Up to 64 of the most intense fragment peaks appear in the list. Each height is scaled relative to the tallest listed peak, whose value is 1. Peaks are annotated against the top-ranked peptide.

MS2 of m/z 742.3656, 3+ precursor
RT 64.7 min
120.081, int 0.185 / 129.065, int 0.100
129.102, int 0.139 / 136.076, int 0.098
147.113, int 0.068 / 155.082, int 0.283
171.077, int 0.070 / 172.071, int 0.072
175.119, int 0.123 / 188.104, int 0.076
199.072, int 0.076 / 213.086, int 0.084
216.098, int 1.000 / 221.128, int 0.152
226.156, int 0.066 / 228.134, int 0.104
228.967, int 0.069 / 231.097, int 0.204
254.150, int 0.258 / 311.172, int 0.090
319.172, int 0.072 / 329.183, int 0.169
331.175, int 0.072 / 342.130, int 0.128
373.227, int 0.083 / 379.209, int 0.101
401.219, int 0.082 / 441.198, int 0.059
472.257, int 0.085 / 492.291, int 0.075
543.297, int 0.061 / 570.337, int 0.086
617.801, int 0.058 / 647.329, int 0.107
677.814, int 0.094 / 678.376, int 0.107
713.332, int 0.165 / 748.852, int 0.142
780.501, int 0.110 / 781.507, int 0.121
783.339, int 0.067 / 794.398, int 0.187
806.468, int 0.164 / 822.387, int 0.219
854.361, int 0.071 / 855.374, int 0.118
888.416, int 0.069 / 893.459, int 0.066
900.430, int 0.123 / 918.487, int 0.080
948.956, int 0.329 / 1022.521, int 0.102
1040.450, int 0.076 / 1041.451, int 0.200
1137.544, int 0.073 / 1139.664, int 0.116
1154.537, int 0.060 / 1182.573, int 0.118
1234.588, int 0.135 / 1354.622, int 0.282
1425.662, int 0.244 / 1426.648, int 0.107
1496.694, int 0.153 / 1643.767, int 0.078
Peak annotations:
175.119 y1
379.209 y3
492.291 y4
678.376 y5
806.468 y6
1182.573 y9
1354.622 y11
677.814 y11^2+
1425.662 y12
713.332 y12^2+
1496.694 y13
748.852 y13^2+
1643.767 y14
822.387 y14^2+
900.430 y16^2+
948.956 y17^2+
216.098 b2
329.183 b3
331.175 y5-NH3^2+
199.072 b2-NH3
311.172 b3-H2O
188.104 a2
129.065 int(AG)
155.082 int(PG)
228.134 int(NL)
254.150 int(PGV)
401.219 int(PGVF)
472.257 int(PGVFA)
120.081 immonium F
Peptide call: TNLPGVFAAGDC[Carbamidomethyl]TN[Deamidated]KWIGFR
How sure: firm, 98%
Not ruled out: none close
PTMs: carbamidomethylation on C12 and deamidation on N14 | Intensity explained: 60% | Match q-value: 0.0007 | Neutral mass: 2224.075 Da

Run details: Recorded for this sample: organism: Metallosphaera javensis; material: whole cells; treatment: none (host monoculture). The proteins were cleaved with trypsin. Tandem mass spectra were obtained on Orbitrap Exploris 480 by means of HCD fragmentation.